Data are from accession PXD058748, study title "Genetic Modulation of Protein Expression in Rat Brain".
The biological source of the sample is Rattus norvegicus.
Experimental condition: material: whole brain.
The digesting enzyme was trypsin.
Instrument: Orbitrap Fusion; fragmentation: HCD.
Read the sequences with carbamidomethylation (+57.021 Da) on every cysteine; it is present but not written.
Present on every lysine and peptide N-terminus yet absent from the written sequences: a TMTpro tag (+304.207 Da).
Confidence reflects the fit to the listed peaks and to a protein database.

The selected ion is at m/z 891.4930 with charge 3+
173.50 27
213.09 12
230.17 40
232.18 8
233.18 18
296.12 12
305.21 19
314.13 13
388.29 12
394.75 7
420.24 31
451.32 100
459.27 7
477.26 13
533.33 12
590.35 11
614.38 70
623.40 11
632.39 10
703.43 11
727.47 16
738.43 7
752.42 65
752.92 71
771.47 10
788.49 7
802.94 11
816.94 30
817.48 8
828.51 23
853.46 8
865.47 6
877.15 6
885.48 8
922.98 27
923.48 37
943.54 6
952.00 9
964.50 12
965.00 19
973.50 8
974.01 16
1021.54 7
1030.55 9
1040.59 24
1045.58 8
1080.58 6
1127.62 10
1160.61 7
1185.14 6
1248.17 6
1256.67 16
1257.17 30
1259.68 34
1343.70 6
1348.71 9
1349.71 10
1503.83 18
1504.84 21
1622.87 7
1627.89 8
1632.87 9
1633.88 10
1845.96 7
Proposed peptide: DLVRPTITTSDEPDTLYK
Chance of being right: 0.99
PTMs: only the fixed ones
Formula: C106[13C]14H196N24[15N]4O39
Precursor mass error: +0.2 ppm
Intensity explained: 66%
Cleavages seen: 11 of 17
Precursor neutral mass: 2671.457 Da
Order not shown by the fragments: P5-D11
Interpreted peaks: internal PD = 213.09; internal PDT-H2O = 296.12; tag ion = 305.21; internal PDT = 314.13; b4++ = 394.75; b1 = 420.24; y1 = 451.32; b2 = 533.33; y2 = 614.38; b3 = 632.39; y3 = 727.47; b11++ = 752.42; b11++ M+1 = 752.92; b4-NH3 = 771.47; b4 = 788.49; b12++ = 816.94; y4 = 828.51; b13++ = 865.47; parent-H2O+++ = 885.48; b14++ = 922.98; b14++ M+1 = 923.48; y5 = 943.54; b15-H2O++ = 964.50; b15-NH3++ = 965.00; b15++ = 973.50; b15++ M+1 = 974.01; b16-NH3++ = 1021.54; y6 = 1040.59; b11 = 1503.83; b11 M+1 = 1504.84; b12 = 1632.87; b12 M+1 = 1633.88